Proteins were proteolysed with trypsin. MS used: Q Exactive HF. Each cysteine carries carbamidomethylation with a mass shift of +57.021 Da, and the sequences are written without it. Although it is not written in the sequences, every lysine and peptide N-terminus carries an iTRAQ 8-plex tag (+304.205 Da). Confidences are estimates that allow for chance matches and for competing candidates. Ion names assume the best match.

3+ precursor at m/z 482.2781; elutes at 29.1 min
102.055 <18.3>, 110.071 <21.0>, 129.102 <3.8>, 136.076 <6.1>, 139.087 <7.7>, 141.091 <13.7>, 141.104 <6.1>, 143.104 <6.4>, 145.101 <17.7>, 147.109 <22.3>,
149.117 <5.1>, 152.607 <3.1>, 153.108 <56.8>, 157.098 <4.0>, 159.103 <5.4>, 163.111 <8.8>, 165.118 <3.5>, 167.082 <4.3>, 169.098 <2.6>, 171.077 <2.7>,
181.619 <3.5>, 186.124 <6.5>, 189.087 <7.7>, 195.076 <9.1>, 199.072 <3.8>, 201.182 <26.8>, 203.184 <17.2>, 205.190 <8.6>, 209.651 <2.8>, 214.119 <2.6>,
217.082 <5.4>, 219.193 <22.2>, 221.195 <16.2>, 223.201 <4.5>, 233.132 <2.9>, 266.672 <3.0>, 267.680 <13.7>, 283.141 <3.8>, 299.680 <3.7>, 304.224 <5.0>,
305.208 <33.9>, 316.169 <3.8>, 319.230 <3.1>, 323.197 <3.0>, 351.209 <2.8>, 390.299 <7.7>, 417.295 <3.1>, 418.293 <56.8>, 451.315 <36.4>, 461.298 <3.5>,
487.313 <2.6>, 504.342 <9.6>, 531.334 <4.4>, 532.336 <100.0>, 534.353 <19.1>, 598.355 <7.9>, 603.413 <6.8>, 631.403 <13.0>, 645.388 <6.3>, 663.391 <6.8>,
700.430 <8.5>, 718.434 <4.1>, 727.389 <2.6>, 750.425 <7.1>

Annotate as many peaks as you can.
451.315 = y1 +K | 598.355 = y2 +M[Oxidation] | 299.680 = y2^2 | 727.389 = y3 +E | 418.293 = b1 +I | 532.336 = b2 +N | 631.403 = b3 +V | 718.434 = b4 +S | 534.353 = y2-64 | 267.680 = y2-64^2 | 663.391 = y3-64 | 750.425 = y4-64 | 700.430 = b4-18 | 390.299 = a1 | 504.342 = a2 | 603.413 = a3 | 102.055 = immonium E | 305.208 = whole tag

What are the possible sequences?
  INVSEM[Oxidation]K (high)

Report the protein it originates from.
ATP-dependent RNA helicase (DDX31, A0A452FBS9), residues 550 to 556; the same sequence is also encoded elsewhere (other genes: 3).

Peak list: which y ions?
y1, y2 and y3.

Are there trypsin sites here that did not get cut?
None were missed.

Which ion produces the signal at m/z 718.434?
For m/z 718.434, the assignment is b4: the first 4 residues (INVS), charge 1+.